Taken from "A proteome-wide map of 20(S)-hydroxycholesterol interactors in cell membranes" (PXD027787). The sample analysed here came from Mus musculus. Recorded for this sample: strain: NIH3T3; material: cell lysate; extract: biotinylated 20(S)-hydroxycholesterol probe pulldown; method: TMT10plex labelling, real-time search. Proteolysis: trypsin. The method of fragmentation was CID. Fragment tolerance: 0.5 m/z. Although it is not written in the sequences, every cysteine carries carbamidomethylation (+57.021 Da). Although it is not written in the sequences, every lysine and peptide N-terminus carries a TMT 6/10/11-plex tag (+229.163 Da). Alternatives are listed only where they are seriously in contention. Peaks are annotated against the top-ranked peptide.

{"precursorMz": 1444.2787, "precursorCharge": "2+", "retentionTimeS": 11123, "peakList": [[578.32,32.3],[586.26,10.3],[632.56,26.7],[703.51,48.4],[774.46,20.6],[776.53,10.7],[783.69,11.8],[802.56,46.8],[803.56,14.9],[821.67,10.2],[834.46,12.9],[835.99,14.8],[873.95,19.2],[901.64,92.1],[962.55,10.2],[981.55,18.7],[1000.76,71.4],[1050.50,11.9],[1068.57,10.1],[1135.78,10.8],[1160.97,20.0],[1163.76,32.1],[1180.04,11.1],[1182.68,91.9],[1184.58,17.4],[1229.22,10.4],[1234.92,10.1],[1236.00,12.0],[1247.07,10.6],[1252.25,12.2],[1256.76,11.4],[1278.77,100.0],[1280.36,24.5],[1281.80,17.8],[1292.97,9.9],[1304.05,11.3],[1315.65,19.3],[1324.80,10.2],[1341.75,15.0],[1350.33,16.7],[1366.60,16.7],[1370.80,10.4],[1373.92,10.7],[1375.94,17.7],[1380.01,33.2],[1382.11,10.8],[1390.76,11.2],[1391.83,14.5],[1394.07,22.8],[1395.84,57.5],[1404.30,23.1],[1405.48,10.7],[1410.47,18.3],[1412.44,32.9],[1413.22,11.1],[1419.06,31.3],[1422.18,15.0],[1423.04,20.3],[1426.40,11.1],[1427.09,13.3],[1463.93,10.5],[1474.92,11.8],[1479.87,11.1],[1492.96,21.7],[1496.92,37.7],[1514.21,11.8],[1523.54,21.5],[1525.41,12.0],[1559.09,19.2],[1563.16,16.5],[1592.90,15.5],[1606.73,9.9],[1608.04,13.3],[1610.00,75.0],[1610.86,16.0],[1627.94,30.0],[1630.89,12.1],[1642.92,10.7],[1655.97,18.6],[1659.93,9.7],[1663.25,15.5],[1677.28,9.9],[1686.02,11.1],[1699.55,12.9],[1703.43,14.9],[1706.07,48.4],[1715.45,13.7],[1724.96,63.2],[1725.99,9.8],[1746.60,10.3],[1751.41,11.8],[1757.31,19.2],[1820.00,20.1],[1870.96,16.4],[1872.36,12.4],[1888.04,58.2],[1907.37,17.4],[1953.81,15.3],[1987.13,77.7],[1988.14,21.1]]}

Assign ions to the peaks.
| m/z | ion |
|---|---|
| 578.32 | y_3+ |
| 834.46 | y_5+ |
| 981.55 | y_6+ |
| 1068.57 | y_7+ |
| 1182.68 | y_8+ |
| 1281.80 | y_9+ |
| 1395.84 | y_10+ |
| 1496.92 | y_11+ |
| 1610.00 | y_12+ |
| 1724.96 | y_13+ |
| 1888.04 | y_14+ |
| 1987.13 | y_15+ |
| 632.56 | b_4+ |
| 703.51 | b_5+ |
| 802.56 | b_6+ |
| 901.64 | b_7+ |
| 1000.76 | b_8+ |
| 1163.76 | b_9+ |
| 1278.77 | b_10+ |
| 1391.83 | b_11+ |
| 1492.96 | b_12+ |
| 1706.07 | b_14+ |
| 1820.00 | b_15+ |
| 1479.87 | y_11-NH3+ |
| 1373.92 | b_11-H2O+ |
| 1474.92 | b_12-H2O+ |
| 1135.78 | a_9+ |
| 803.56 | b_6+ isotope |
| 1610.86 | y_12+ isotope |
| 1725.99 | y_13+ isotope |
| 1988.14 | y_15+ isotope |

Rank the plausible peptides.
1. DSTVAVVVYDITNVNSFQQTTK, confident

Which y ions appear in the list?
y3, y5, y6, y7, y8, y9, y10, y11, y12, y13, y14 and y15.

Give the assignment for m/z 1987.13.
mz=1987.13; ion=y_15+; description=the last 15 residues (VYDITNVNSFQQTTK), charge 1+